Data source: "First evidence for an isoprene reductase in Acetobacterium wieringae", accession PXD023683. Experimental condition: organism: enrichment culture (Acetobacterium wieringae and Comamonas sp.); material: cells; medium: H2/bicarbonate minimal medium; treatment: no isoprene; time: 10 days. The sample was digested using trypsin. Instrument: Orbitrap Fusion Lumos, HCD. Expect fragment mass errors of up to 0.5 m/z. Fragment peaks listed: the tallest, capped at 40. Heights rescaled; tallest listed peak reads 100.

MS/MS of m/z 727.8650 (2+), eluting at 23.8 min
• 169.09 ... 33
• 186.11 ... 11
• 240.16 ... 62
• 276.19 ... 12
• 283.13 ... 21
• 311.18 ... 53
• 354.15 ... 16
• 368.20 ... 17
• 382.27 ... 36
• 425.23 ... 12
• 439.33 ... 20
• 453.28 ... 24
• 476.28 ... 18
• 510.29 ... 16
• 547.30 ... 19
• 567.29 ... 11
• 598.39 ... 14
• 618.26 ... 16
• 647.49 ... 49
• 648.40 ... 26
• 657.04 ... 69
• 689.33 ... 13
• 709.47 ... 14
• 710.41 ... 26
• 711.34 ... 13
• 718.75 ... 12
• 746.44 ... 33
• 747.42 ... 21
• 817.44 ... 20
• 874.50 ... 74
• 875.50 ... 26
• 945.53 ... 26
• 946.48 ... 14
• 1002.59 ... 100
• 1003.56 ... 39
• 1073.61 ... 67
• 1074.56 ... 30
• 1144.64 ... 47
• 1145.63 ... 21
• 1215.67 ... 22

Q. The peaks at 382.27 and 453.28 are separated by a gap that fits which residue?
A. A difference of 71.01 is observed; it matches alanine (A), residue mass 71.04.

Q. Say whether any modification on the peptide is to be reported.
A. The answer is no.

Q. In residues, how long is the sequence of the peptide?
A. Length: 18 residues.

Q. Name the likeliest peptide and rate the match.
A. AAPAAAGAGAGAAAAEEK (prob. 0.99)

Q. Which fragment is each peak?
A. {"y12+": 1002.59, "y10+": 874.50, "y16++": 657.04, "y13+": 1073.61, "b3+": 240.16, "b4+": 311.18, "y14+": 1144.64, "y12+ isotope": 1003.56, "b5+": 382.27, "y8+": 746.44, "y13+ isotope": 1074.56, "y11+": 945.53, "y10+ isotope": 875.50, "b6+": 453.28, "y15+": 1215.67, "y14+ isotope": 1145.63, "y9+": 817.44, "y5+": 547.30, "y4+": 476.28, "b7+": 510.29, "y6+": 618.26, "y11+ isotope": 946.48, "b10+": 709.47, "y7+": 689.33, "prec-H2O++": 718.75, "y2+": 276.19, "a6+": 425.23}